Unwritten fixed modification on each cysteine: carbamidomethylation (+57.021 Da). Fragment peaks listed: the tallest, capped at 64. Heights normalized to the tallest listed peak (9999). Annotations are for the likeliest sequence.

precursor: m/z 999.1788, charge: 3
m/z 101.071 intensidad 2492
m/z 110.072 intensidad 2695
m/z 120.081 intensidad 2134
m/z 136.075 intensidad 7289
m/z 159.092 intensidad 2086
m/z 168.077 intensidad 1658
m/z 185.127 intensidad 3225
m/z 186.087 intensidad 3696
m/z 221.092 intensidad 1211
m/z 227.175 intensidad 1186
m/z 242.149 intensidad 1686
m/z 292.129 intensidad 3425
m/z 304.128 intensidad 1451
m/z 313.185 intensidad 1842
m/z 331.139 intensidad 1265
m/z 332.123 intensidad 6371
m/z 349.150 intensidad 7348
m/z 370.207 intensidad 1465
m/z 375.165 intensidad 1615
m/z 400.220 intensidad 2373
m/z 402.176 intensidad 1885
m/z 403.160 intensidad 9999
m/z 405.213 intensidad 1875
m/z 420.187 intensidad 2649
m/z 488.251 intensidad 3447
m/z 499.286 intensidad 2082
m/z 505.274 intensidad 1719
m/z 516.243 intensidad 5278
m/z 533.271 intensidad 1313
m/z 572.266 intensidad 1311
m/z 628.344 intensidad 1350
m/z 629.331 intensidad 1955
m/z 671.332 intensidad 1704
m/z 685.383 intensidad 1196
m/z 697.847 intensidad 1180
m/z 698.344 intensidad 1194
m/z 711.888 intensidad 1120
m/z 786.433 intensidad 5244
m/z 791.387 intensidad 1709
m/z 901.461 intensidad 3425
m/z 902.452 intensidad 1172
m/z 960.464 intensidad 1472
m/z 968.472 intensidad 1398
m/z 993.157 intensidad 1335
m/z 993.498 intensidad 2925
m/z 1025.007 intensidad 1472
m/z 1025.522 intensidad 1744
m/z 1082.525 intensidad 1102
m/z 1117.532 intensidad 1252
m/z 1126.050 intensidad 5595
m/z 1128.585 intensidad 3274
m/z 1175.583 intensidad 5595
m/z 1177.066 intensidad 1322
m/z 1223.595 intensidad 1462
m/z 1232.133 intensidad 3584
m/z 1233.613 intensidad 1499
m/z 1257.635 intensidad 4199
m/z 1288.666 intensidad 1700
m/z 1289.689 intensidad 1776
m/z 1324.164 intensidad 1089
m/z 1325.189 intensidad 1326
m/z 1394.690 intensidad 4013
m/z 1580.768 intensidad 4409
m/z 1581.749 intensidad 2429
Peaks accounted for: y1 185.127, y2 313.185, y3 400.220, y4 499.286, y6 685.383, y7 786.433, y8 901.461, y10 1128.585, y11 1257.635, y12 1394.690, y12^2 697.847, y13 1580.768, y16^2 968.472, y18^2 1082.525, y19^2 1126.050, y20^2 1175.583, y21^2 1232.133, y22^2 1288.666, b2 186.087, b3 349.150, b4 420.187, b5 533.271, y19-NH3^2 1117.532, b2-H2O 168.077, b3-H2O 331.139, b3-NH3 332.123, b4-H2O 402.176, b4-NH3 403.160, b5-NH3 516.243, b6-H2O 628.344, a1 101.071, a5 505.274, precursor-NH3^3 993.498, internal-GY 221.092, internal-LL 227.175, internal-LQ 242.149, internal-GYA 292.129, internal-LQQ 370.207, internal-GYAL 405.213, Imm-H 110.072, Imm-Y 136.075, Imm-W 159.092, y12^2 M+1 698.344
First choice: QGYALLVSDLQQVWHEQVDTSVVSQR[Label:13C(6)15N(4)]
P(correct): 99%
Mods: a heavy SILAC label on R26
Chemical formula: C125[13C]6H205N33[15N]4O43
Intensity explained: 79%
Bonds covered: 19 of 25
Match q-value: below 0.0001
Protein: Non-homologous end-joining factor 1 (NHEJ1, Q9H9Q4)
Residues: 32-57
Measured neutral mass: 2994.515 Da
Order not fixed by the main ion series: Q1-G2, D9-L10, Q11-V13, Q17-V18, S21-V22

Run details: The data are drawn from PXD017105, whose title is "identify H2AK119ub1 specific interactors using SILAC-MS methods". Sample origin: Homo sapiens. Recorded for this sample: strain: HEK293T; material: nuclear extract pull-down; extract: mononucleosome pull-down, in-gel digest; bait: H2AK119ub1 mononucleosome and unmodified H2A mononucleosome mixed. enzyme=trypsin. Measured on Q Exactive (HCD).